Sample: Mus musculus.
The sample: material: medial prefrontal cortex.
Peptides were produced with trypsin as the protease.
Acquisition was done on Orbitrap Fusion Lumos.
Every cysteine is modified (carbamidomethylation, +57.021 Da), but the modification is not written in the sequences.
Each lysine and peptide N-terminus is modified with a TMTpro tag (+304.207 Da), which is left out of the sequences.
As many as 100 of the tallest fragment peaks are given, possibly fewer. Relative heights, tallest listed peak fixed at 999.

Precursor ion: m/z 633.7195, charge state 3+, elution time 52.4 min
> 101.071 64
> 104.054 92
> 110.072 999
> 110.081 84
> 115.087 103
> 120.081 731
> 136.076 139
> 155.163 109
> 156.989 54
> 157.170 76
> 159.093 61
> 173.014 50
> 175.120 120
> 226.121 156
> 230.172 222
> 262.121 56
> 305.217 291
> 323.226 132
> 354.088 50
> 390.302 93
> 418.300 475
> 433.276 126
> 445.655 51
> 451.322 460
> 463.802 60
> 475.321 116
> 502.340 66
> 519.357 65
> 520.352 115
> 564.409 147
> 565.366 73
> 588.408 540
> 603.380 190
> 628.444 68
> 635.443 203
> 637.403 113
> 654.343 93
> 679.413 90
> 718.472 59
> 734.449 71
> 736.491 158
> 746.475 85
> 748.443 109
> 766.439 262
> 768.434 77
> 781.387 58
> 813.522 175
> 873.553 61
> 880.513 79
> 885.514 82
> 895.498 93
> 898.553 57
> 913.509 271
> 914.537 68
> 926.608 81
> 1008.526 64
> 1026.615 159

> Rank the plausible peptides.
IFNSFLHTALK
Match probability: 0.99
Could also be: none

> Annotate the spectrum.
  110.072 imm(H)
  120.081 imm(F)
  418.300 b1
  451.322 y1
  305.217 intact tag
  913.509 b5
  766.439 b4
  635.443 y3
  1026.615 b6
  736.491 y4
  564.409 y2
  748.443 b4-18
  895.498 b5-18
  390.302 a1
  679.413 b3
  885.514 a5
  565.366 b2
  873.553 y5
  718.472 y4-18
  262.121 int FN

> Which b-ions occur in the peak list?
b1, b2, b3, b4, b5 and b6.

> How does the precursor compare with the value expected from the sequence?
The error is +4.8 ppm relative to the theoretical m/z of 633.7164.